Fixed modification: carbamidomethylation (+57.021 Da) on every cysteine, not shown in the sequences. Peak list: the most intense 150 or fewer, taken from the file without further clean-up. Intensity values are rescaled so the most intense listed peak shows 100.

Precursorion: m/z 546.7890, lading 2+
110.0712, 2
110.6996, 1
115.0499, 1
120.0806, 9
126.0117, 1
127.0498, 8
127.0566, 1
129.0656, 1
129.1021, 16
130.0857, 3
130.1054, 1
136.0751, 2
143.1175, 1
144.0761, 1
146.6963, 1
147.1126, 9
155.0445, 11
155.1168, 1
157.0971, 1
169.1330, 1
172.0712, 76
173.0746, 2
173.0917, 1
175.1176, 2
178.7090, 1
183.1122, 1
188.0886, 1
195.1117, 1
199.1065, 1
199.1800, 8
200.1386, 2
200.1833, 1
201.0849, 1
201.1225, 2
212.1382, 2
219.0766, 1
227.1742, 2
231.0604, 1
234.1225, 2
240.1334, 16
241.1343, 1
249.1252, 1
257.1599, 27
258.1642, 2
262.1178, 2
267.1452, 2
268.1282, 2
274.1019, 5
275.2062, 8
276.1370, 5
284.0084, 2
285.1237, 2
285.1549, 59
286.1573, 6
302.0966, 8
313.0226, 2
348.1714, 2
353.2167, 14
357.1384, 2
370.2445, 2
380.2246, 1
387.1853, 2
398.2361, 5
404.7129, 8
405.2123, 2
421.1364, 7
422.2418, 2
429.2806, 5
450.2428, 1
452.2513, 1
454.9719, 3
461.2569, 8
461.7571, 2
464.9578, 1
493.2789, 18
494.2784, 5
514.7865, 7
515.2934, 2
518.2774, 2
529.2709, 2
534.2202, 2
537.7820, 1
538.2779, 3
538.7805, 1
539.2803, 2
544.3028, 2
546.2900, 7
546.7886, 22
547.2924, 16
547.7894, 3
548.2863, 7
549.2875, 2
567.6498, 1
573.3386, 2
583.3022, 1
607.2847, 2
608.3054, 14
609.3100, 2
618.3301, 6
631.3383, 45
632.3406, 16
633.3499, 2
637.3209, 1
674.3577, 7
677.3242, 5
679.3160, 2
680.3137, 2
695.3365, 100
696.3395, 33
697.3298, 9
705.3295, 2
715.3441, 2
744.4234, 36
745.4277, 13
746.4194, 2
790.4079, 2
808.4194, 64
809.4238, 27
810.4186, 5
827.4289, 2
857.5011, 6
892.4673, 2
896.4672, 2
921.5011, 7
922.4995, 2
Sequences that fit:
  GNIISDAM[+15.9949]KK, firm, 99%
Mods: oxidation on M8; Molecular formula: C45H81N13O16S; Precursor error: -1.0 ppm; Cleavages seen: 9 of 9; Taxon: Homo sapiens; Observed mass: 1091.563 Da; Order not shown by the fragments: none
Fragment ions:
- y1-H2O, 129.1021
- y1-NH3, 130.0857
- y1-H2O iso1, 130.1054
- a2, 144.0761
- y1, 147.1126
- b2-NH3, 155.0445
- b2, 172.0712
- b2 iso1, 173.0746
- internal-IS-H2O, 183.1122
- internal-II-CO, 199.1800
- internal-II-CO iso1, 200.1833
- internal-IS, 201.1225
- internal-II, 227.1742
- a3, 257.1599
- a3 iso1, 258.1642
- b3-H2O, 267.1452
- b3-NH3, 268.1282
- internal-SDA, 274.1019
- y2, 275.2062
- internal-M[+15.9949]K, 276.1370
- b3, 285.1549
- b3 iso1, 286.1573
- y6^2+, 348.1714
- a4, 370.2445
- b4-H2O, 380.2246
- internal-ISDA, 387.1853
- b4, 398.2361
- y7^2+, 404.7129
- y7^2+ iso1, 405.2123
- internal-SDAM[+15.9949], 421.1364
- y3, 422.2418
- y4-CH4SO, 429.2806
- y8-H2O^2+, 452.2513
- y8^2+, 461.2569
- y8^2+ iso1, 461.7571
- y4, 493.2789
- y4 iso1, 494.2784
- precursor-CH4SO^2+, 514.7865
- y9^2+, 518.2774
- precursor-H2O^2+, 537.7820
- precursor-NH3^2+, 538.2779
- precursor-NH3^2+ iso1, 538.7805
- precursor-NH3^2+ iso2, 539.2803
- precursor^2+, 546.7886
- precursor^2+ iso1, 547.2924
- precursor^2+ iso2, 547.7894
- y5, 608.3054
- y5 iso1, 609.3100
- y6-CH4SO, 631.3383
- y6-CH4SO iso1, 632.3406
- y6-CH4SO iso2, 633.3499
- y6-H2O, 677.3242
- y6, 695.3365
- y6 iso1, 696.3395
- y7-CH4SO, 744.4234
- y7-CH4SO iso1, 745.4277
- y7-H2O, 790.4079
- y7, 808.4194
- y7 iso1, 809.4238
- y8-CH4SO, 857.5011
- y8, 921.5011
- y8 iso1, 922.4995

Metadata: The sample was prepared from Homo sapiens. Fragmentation mode: HCD.